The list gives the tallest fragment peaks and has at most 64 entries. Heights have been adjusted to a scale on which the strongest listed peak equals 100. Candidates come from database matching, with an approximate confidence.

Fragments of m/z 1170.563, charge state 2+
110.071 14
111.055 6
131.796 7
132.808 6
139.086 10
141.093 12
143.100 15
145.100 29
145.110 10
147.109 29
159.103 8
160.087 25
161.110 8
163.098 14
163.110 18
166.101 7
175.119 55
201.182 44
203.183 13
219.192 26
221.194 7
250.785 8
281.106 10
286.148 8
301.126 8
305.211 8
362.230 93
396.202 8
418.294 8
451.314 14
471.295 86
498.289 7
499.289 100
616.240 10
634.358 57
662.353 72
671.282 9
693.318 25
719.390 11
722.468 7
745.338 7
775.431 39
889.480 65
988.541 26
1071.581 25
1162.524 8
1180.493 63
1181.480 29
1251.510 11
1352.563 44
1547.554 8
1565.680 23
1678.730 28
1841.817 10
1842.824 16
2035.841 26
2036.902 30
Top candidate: [iTRAQ8plex]-GHYLNVTAPTC[Carbamidomethyl]EQMMQR (confidence 0.99)
Modifications: an iTRAQ 8-plex tag on the N-terminus and carbamidomethylation on C11; Molecular formula: C91[13C]7H158N29[15N]O30S3; Monoisotopic mass: 2339.1127 Da; Cleavages seen: 10 of 16; Protein match: Ribulose bisphosphate carboxylase large chain (cbbL, B0JVL8); Position in protein: 233-249; Species: Microcystis aeruginosa; Order taken from the database: P9-E12, Q13-Q16
Ions assigned: 110.071: imm. H, 175.119: y1, 286.148: y2-NH3, 301.126: internal-HY, 305.211: intact tag, 362.230: b1, 471.295: a2, 499.289: b2, 634.358: a3, 662.353: b3, 693.318: y5, 775.431: b4, 889.480: b5, 988.541: b6, 1071.581: b7-H2O, 1180.493: y9, 1251.510: y10, 1352.563: y11, 1565.680: y13, 1678.730: y14, 1841.817: y15, 1842.824: y15 iso1

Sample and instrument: The sample was prepared from Microcystis aeruginosa. Conditions of this sample: strain: FACHB-905; material: cells; medium: BG-11 with varied phosphorus; time: 7 days; mixed conditions: phosphorus 5.4 mg/L (2 replicates), 0.054 mg/L (3 replicates), 0 mg/L (3 replicates); fraction: SCX fraction 10. The peptides come from proteins digested with trypsin. Spectra were acquired by HCD fragmentation; the instrument was Q Exactive HF.